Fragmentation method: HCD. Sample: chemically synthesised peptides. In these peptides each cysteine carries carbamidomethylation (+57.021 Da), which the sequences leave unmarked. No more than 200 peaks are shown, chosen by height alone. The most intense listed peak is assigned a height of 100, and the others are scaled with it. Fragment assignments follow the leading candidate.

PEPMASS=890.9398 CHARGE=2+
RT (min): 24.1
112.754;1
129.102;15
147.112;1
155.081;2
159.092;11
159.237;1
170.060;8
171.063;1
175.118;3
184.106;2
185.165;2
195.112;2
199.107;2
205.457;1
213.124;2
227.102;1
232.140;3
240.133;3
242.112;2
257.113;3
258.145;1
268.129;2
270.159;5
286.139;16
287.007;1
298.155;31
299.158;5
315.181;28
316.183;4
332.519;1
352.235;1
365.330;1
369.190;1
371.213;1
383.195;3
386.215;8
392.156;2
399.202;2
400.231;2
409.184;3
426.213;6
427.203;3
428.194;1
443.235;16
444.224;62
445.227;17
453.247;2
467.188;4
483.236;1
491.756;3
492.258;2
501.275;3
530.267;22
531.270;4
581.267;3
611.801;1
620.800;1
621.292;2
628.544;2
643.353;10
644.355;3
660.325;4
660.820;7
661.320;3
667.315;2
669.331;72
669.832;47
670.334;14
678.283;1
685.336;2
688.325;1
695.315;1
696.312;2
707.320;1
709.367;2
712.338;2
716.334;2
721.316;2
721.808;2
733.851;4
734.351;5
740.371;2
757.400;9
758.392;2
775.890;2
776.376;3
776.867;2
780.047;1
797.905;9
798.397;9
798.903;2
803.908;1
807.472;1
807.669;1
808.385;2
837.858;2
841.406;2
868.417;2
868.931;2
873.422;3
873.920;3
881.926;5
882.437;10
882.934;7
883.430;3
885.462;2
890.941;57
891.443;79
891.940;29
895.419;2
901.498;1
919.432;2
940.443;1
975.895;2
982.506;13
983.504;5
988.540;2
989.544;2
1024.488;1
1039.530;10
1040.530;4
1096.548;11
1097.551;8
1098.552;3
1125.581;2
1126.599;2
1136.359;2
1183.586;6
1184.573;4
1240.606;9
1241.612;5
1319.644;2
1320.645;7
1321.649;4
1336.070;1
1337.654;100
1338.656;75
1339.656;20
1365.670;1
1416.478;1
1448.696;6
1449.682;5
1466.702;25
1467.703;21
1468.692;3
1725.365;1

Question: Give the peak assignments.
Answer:
y15 1337.654
precursor^2 iso1 891.443
y15 iso1 1338.656
y15^2 669.331
b3 444.224
precursor^2 890.941
y15^2 iso1 669.832
b2-NH3 298.155
precursor^2 iso2 891.940
b2 315.181
y16 1466.702
y6 530.267
y16 iso1 1467.703
y15 iso2 1339.656
b3 iso1 445.227
y5 443.235
y15^2 iso2 670.334
y10 982.506
y12 1096.548
Imm-W 159.092
y7 643.353
precursor-NH3^2 882.437
y11 1039.530
y8 757.400
y14 1240.606
y17^2 797.905
y4 386.215
y12 iso1 1097.551
precursor-NH3^2 iso1 882.934
b13-H2O 1320.645
b13-H2O^2 660.820
b3-H2O 426.213
y13 1183.586
y16-H2O 1448.696
y14 iso1 1241.612
y16^2 iso1 734.351
y10 iso1 983.504
precursor-H2O^2 881.926
b2-NH3 iso1 299.158
y16^2 733.851
y15-H2O^2 660.325
y6 iso1 531.270
b2 iso1 316.183
b13-H2O iso1 1321.649
y11 iso1 1040.530
b3-NH3 427.203
precursor-NH3^2 iso2 883.430
int. KE-H2O 240.133
y1 175.118
b5-NH3 581.267
y12 iso2 1098.552
b13-H2O^2 iso1 661.320
y10^2 491.756
y7 iso1 644.355
y2 232.140
y15-H2O 1319.644
y9-NH3 868.417
int. PG 155.081
y10^2 iso1 492.258
y9 885.462
int. PGS 242.112
b6 685.336
b6-H2O 667.315
int. EP-CO 199.107
y8-NH3 740.371
int. PQNL 453.247
y10-NH3^2 483.236
y14-H2O^2 611.801
y4-NH3 369.190
b10 1024.488
y14^2 620.800
int. KE 258.145
int. EP 227.102

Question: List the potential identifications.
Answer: WKEPGSGGPQNLSGPGGR (confidence 99%)

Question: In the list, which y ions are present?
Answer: y1, y2, y4, y5, y6, y7, y8, y9, y10, y11, y12, y13, y14, y15, y16 and y17.

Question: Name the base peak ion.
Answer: That peak, m/z 1337.654, is y15: the last 15 residues (PGSGGPQNLSGPGGR), charge 1+.